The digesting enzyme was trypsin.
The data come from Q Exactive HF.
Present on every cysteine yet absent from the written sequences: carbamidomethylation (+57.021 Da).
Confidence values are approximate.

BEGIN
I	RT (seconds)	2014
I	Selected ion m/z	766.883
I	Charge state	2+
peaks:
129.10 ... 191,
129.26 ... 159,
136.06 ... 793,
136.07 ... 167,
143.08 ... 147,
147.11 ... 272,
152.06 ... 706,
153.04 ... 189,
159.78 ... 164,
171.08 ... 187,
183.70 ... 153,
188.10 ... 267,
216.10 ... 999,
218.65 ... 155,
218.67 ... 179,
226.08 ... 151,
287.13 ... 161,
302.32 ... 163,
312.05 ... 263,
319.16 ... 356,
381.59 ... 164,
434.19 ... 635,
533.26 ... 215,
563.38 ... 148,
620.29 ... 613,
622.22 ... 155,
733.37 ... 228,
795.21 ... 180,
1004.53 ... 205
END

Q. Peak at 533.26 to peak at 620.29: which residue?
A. Gap of 87.03 observed, consistent with residue mass 87.03 for serine (S).

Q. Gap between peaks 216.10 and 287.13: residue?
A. The gap equals 71.03 and corresponds to alanine (A), which has a residue mass of 71.04.

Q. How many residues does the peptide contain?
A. A total of 15 residues.

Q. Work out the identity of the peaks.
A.
129.10 → y1-H2O
147.11 → y1
188.10 → a2
216.10 → b2
287.13 → b3
319.16 → y3
434.19 → y4
533.26 → y5
620.29 → y6
733.37 → y7
1004.53 → y10

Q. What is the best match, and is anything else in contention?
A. NTAQNTGLISVN(+0.98)GDK
Estimated confidence: 99%
Next best: none in contention

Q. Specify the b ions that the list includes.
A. b2 and b3.

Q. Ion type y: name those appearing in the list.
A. y1, y3, y4, y5, y6, y7 and y10.

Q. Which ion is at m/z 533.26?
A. That's y5 at m/z 533.26, in other words the last 5 residues (VNGDK), charge 1+.